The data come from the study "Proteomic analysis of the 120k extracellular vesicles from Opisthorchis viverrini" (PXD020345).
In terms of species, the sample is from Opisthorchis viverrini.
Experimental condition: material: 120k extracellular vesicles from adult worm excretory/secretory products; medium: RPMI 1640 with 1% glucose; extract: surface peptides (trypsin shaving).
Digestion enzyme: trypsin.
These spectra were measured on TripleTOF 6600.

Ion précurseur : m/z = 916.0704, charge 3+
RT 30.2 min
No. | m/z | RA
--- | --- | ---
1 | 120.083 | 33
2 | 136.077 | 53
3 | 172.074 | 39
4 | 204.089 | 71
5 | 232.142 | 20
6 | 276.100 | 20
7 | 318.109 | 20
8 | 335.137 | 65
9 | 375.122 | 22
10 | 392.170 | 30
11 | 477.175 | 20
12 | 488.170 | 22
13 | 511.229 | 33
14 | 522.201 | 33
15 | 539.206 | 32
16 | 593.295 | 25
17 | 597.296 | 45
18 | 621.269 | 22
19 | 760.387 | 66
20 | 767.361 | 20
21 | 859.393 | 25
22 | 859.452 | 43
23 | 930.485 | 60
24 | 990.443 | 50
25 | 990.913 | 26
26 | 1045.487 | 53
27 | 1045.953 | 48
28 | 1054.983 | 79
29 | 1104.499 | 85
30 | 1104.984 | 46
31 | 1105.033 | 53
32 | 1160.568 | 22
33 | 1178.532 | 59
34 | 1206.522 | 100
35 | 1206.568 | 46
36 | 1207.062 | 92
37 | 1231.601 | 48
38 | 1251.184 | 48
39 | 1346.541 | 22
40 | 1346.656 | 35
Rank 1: NGYGFVEFDNEKDADDAVYDLHGR
Reliability: 90%
Modifications: none; Elemental formula: C120H168N32O43; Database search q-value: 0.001; Precursor neutral mass: 2745.189 Da; Residues whose order the peaks leave open: N1-G2, G4-F5, F8-D9, N10-D13, A14-D15, Y19-H22, G23-R24
Matched peaks: imm. F (120.083), imm. Y (136.077), b2 (172.074), y2 (232.142), b3-17 (318.109), b3 (335.137), b5-17 (522.201), b6-17 (621.269), y6 (760.387), y15(2+) (859.393), y7 (859.452), y8 (930.485), y17(2+) (990.443), y9 (1045.487), y18-18(2+) (1045.953), y18(2+) (1054.983), y19(2+) (1104.499), y21(2+) (1206.522), y11 (1231.601)